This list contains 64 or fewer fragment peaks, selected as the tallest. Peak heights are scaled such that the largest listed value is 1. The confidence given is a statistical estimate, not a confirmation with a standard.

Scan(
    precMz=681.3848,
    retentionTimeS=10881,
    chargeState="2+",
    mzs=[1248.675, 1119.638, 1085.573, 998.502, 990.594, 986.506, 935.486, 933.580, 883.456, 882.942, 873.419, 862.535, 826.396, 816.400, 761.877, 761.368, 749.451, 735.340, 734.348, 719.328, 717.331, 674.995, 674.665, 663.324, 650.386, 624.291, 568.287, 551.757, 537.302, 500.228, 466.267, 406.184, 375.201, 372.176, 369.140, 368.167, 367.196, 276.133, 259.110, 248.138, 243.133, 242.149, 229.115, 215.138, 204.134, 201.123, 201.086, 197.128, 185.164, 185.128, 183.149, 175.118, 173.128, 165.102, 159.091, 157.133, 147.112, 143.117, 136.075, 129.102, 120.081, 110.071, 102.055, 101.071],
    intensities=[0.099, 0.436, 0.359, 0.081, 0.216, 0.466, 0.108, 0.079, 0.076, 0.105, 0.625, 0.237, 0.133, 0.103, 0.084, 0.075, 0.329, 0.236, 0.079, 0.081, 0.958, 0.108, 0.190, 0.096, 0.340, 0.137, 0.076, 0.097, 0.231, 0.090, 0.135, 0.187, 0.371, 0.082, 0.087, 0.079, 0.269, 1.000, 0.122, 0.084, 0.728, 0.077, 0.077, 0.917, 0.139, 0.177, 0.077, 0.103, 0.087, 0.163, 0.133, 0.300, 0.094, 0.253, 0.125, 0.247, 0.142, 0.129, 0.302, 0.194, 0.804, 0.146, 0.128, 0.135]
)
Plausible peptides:
1. IEEGALVIAVYGK [99%]
Formula: C63H104N14O19; Calculated monoisotopic mass: 1360.7602 Da; Mass error: -3.8 ppm; Matched intensity: 36%; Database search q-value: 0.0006; Measured neutral mass: 1360.755 Da; Order not shown by the fragments: none
Fragment matches: 102.06 -> imm. E, 129.10 -> y1-H2O, 136.08 -> imm. Y, 147.11 -> y1, 204.13 -> y2, 215.14 -> a2, 242.15 -> int GAL, 243.13 -> b2, 367.20 -> y3, 372.18 -> b3, 466.27 -> y4, 500.23 -> b5, 537.30 -> y5, 650.39 -> y6, 749.45 -> y7, 862.54 -> y8, 933.58 -> y9, 990.59 -> y10, 1119.64 -> y11, 1248.68 -> y12

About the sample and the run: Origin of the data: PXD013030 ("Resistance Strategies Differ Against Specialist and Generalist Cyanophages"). The sample: organism: Synechococcus; treatment: cyanophage infection. The sample was digested using trypsin. MS instrument: Q Exactive | fragmentation: HCD.